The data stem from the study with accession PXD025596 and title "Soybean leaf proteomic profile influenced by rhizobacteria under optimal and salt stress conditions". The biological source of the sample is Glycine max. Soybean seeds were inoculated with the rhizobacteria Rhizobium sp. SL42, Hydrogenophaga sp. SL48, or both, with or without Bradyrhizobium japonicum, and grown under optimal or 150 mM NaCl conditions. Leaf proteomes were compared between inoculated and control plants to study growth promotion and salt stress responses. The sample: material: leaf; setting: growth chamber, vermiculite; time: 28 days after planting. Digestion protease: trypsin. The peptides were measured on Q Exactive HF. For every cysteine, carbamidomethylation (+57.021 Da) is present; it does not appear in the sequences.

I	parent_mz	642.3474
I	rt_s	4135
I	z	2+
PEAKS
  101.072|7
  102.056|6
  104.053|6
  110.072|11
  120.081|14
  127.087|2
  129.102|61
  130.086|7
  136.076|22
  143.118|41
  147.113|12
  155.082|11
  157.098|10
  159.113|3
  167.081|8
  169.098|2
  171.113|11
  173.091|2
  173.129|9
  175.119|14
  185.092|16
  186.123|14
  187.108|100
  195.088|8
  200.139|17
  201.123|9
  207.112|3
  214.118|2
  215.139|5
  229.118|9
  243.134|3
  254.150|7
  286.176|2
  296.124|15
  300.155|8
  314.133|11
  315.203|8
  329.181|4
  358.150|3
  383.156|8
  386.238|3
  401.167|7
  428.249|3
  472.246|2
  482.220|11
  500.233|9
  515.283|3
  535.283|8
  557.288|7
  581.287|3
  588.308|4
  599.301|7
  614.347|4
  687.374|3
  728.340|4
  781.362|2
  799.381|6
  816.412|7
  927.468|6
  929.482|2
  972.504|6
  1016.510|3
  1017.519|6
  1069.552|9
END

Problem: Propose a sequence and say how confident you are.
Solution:
* GLPSESVVEAKPA | secure, 99%

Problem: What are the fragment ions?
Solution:
m/z 187.108: y2
m/z 143.118: a2
m/z 296.124: internal PSE-H2O
m/z 171.113: b2
m/z 314.133: internal PSE
m/z 500.233: internal PSESV
m/z 300.155: internal VEA
m/z 315.203: y3
m/z 401.167: internal PSES
m/z 557.288: y11++
m/z 599.301: internal PSESVV
m/z 102.056: imm(E)
m/z 614.347: y6
m/z 329.181: internal EAK
m/z 1016.510: y10
m/z 428.249: internal VEAK
m/z 515.283: y5
m/z 386.238: y4
m/z 929.482: y9
m/z 286.176: internal SVV
m/z 169.098: y2-H2O
Probably co-isolated: NVPGVEVANVER, charge 2, m/z 641.84; its peaks: y1 175.119, b2 214.118, y5 588.308, y6 687.374, y7 816.412, y9 972.504, y10 1069.552